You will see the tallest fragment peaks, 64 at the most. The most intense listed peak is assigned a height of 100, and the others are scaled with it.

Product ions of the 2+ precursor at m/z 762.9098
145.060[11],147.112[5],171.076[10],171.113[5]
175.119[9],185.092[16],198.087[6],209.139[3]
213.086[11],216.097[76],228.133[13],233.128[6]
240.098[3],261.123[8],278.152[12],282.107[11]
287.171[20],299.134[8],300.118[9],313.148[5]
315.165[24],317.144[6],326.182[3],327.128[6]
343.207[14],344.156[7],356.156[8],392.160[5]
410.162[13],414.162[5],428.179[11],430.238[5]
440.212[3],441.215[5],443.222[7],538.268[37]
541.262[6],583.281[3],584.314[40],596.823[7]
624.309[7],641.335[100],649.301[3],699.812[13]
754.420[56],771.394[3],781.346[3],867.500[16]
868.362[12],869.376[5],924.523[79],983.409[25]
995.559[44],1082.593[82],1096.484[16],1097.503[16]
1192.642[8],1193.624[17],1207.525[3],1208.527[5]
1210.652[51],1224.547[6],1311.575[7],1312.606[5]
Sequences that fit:
1. SGAVQSAGLLGPGSPAR | secure
Modifications: none
Elemental formula: C64H109N21O22
Calculated mass: 1523.8056 Da
Explained intensity: 71%
Protein: SLAIN motif family, member 2 (Slain2, G3V6A2)
Taxon: Rattus norvegicus
Precursor neutral mass: 1523.805 Da
Residues the ladder does not order: S1-G2, P12-G13, P15-A16
Explained peaks: 641.34 -> y7 | 1082.59 -> y12 | 924.52 -> y10 | 216.10 -> b3 | 754.42 -> y8 | 1210.65 -> y13 | 995.56 -> y11 | 584.31 -> y6 | 315.17 -> b4 | 287.17 -> a4 | 1193.62 -> y13-NH3 | 185.09 -> internal-SP | 867.50 -> y9 | 343.21 -> y3 | 228.13 -> internal-VQ | 145.06 -> b2 | 175.12 -> y1 | 1192.64 -> y13-H2O | 299.13 -> internal-GPGS | 344.16 -> internal-QSAG | 624.31 -> y7-NH3 | 443.22 -> b5 | 596.82 -> y13-H2O++ | 198.09 -> b3-H2O | 171.11 -> internal-AV | 313.15 -> internal-GSPA | 430.24 -> y4 | 771.39 -> b9 | 583.28 -> b7-H2O | 326.18 -> y3-NH3

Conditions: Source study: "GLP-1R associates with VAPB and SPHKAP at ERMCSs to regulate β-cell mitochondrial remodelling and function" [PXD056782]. The sample was prepared from Rattus norvegicus. The study asks how the activated GLP-1 receptor in pancreatic beta cells links to mitochondrial remodelling. Anti-FLAG co-immunoprecipitates from rat INS-1 832/3 cells stably expressing SNAP/FLAG-tagged human GLP-1R were analysed by label-free LC-MS/MS to define receptor interactors under vehicle versus brief agonist stimulation. Sample details: material: beta cell line (insulinoma cells); extract: anti-FLAG co-immunoprecipitate, on-bead tryptic digest. Peptides were generated by digestion with trypsin. Data were collected with HCD fragmentation on Q Exactive.